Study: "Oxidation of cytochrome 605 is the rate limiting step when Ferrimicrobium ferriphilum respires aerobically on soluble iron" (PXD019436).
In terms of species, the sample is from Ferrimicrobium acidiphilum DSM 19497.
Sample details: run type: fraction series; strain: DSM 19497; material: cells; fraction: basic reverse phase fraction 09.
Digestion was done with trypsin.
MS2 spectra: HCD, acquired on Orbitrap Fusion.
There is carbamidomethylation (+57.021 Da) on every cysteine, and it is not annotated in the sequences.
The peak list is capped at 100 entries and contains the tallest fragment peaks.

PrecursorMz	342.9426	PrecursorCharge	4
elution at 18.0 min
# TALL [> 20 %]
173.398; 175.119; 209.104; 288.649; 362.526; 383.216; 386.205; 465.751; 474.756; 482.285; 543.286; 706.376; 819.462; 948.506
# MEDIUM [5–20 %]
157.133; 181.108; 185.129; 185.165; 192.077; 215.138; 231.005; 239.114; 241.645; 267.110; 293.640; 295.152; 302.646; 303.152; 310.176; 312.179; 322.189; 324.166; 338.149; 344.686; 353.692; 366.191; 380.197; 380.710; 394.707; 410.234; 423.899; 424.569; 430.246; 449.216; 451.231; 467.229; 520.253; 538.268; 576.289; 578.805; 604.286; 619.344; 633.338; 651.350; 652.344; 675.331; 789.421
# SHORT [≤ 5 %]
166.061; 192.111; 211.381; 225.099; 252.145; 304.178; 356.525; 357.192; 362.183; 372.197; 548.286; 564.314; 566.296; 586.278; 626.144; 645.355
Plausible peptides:
* VLAHELSHVAHR (prob. 0.99)
PTMs: none | Precursor error: -0.7 ppm | Share of listed intensity explained: 73% | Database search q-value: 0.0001 | Organism: Ferrimicrobium acidiphilum | Neutral mass: 1367.741 Da | Cleavage: one end was not made by the enzyme | Residues the ladder does not order: none
Interpreted peaks: y1 175.119; y2 312.179; y3 383.216; y3^2+ 192.111; y4 482.285; y4^2+ 241.645; y5 619.344; y5^2+ 310.176; y6 706.376; y6^2+ 353.692; y7 819.462; y7^2+ 410.234; y8 948.506; y8^2+ 474.756; y9^2+ 543.286; y9^3+ 362.526; y10^2+ 578.805; y10^3+ 386.205; y11^3+ 423.899; y2-17 295.152; y3-17 366.191; y6-18^2+ 344.686; y8-18^2+ 465.751; a2 185.165; LA-28 internal 157.133; AH-28 internal 181.108; LA internal 185.129; AH internal 209.104; SH internal 225.099; HE-28 internal 239.114; HE internal 267.110; LAH internal 322.189; SHV internal 324.166; AHE internal 338.149; HEL-18 internal 362.183; HEL internal 380.197; LAHE internal 451.231; HELS internal 467.229